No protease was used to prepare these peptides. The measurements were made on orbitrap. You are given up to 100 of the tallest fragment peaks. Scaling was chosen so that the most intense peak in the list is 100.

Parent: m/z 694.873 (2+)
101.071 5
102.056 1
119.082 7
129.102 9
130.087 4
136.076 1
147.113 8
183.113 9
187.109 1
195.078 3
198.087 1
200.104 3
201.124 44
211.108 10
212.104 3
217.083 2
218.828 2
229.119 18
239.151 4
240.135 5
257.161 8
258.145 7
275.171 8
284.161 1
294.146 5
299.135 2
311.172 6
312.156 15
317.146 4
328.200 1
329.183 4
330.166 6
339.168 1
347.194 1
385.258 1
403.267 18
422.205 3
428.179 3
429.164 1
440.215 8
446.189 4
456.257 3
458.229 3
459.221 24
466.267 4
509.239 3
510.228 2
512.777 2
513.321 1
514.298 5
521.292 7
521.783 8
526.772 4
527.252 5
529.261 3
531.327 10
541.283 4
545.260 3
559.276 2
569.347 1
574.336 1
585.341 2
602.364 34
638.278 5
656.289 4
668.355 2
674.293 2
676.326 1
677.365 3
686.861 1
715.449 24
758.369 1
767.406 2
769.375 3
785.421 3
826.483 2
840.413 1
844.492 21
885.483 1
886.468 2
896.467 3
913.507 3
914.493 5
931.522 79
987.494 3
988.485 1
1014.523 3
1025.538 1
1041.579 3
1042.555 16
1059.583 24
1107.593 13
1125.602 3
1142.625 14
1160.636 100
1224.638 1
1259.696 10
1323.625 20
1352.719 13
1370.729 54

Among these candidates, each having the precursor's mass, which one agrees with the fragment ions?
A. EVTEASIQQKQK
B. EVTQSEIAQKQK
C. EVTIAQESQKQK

It's B: EVTQSEIAQKQK.

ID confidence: confident, 99%
Ions assigned:
101.071	imm. Q
102.056	a1
129.102	y1-H2O
130.087	y1-NH3
147.113	y1
200.104	internal-AQ
201.124	a2
211.108	b2-H2O
217.083	internal-SE
229.119	b2
257.161	y2-H2O
258.145	y2-NH3
275.171	y2
299.135	internal-TQS-H2O
311.172	internal-VTQ-H2O
312.156	b3-H2O
317.146	internal-TQS
328.200	internal-AQK
329.183	internal-VTQ
330.166	b3
385.258	y3-H2O
403.267	y3
440.215	b4-H2O
446.189	internal-TQSE
456.257	internal-AQKQ
458.229	b4
466.267	y8++
514.298	y4-NH3
521.292	y9-H2O++
521.783	y9-NH3++
527.252	b5-H2O
531.327	y4
545.260	b5
585.341	y5-NH3
602.364	y5
656.289	b6-H2O
715.449	y6
769.375	b7-H2O
826.483	y7-H2O
840.413	b8-H2O
844.492	y7
913.507	y8-H2O
914.493	y8-NH3
931.522	y8
1041.579	y9-H2O
1042.555	y9-NH3
1059.583	y9
1142.625	y10-H2O
1160.636	y10
1224.638	b11-H2O
1259.696	y11